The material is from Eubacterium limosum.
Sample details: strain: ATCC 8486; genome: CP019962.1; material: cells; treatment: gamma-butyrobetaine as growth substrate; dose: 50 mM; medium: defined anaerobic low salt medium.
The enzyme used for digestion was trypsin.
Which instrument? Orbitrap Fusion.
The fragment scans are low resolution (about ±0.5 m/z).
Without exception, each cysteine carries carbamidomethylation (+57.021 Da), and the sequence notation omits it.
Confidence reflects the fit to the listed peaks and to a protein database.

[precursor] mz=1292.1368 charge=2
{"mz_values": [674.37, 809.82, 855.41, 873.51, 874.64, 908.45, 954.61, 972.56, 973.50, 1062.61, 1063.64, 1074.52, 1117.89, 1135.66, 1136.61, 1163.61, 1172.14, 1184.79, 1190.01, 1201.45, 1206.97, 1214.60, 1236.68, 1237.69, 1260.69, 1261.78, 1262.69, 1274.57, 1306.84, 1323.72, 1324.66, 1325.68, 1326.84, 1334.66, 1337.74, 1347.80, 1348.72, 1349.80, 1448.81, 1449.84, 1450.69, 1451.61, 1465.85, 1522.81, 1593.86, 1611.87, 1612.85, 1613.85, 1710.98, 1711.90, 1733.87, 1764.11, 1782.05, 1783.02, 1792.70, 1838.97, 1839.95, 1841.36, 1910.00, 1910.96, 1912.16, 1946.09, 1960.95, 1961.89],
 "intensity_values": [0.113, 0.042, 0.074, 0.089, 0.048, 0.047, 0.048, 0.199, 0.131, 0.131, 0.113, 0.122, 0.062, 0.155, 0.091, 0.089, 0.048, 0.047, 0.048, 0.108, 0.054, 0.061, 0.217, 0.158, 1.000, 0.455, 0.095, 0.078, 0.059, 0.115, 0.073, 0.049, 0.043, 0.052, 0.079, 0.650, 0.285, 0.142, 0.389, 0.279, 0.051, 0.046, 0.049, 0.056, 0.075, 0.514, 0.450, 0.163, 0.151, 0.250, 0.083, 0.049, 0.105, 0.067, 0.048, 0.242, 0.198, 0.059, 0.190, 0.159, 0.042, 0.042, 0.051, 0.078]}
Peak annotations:
mz,ion
674.37,b7
855.41,b10-H2O
873.51,b10
874.64,b10 isotope
954.61,b11-H2O
972.56,b11
973.50,b11 isotope
1062.61,y9
1135.66,b12
1136.61,b12 isotope
1163.61,y10
1236.68,b13
1237.69,b13 isotope
1260.69,y11
1261.78,y11 isotope
1323.72,b14
1324.66,b14 isotope
1347.80,y12
1348.72,y12 isotope
1448.81,y13
1449.84,y13 isotope
1593.86,y14-H2O
1611.87,y14
1612.85,y14 isotope
1710.98,y15
1733.87,b18
1782.05,y16
1783.02,y16 isotope
1838.97,y17
1839.95,y17 isotope
1910.00,y18
1910.96,y18 isotope
1960.95,b20
Candidates, best first: {"GM(ox)LDAAVAGAVYTSPTPDQVYEAIK": "near certain"}
Modifications: oxidation on M2 | Calculated monoisotopic mass: 2582.2574 Da | Mass error: +0.6 ppm | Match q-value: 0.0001